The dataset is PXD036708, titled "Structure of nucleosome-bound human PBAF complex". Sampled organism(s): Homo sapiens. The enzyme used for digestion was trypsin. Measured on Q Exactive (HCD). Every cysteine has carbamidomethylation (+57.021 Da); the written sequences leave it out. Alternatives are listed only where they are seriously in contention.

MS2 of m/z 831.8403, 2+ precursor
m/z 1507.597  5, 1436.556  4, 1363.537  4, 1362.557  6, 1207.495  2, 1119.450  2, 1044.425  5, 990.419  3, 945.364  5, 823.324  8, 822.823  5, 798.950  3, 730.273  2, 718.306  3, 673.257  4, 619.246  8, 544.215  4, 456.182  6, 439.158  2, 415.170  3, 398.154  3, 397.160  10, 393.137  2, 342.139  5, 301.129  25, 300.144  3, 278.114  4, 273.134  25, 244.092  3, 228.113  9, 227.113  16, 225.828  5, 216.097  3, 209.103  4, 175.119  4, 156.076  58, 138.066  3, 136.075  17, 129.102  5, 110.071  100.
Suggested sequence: HYNEEGSQVYNDAH (prob. 99%)
Error: -2.8 ppm; Protein match: Protein polybromo-1 (PBRM1, Q86U86); Species: Homo sapiens; Precursor neutral mass: 1661.666 Da; Cleavage: one end was not made by the enzyme
What each peak is:
* 110.071 = imm H
* 136.075 = imm Y
* 138.066 = y1-H2O
* 156.076 = y1
* 209.103 = y2-H2O
* 216.097 = SQ internal
* 227.113 = y2
* 244.092 = NE internal
* 273.134 = a2
* 278.114 = YN internal
* 301.129 = b2
* 342.139 = y3
* 393.137 = YND internal
* 397.160 = b3-H2O
* 415.170 = b3
* 439.158 = y4-NH3
* 456.182 = y4
* 544.215 = b4
* 619.246 = y5
* 673.257 = b5
* 718.306 = y6
* 730.273 = b6
* 822.823 = precursor-H2O 2+
* 823.324 = precursor-NH3 2+
* 945.364 = b8
* 990.419 = y9
* 1044.425 = b9
* 1119.450 = y10
* 1207.495 = b10
* 1362.557 = y12
* 1436.556 = b12
* 1507.597 = b13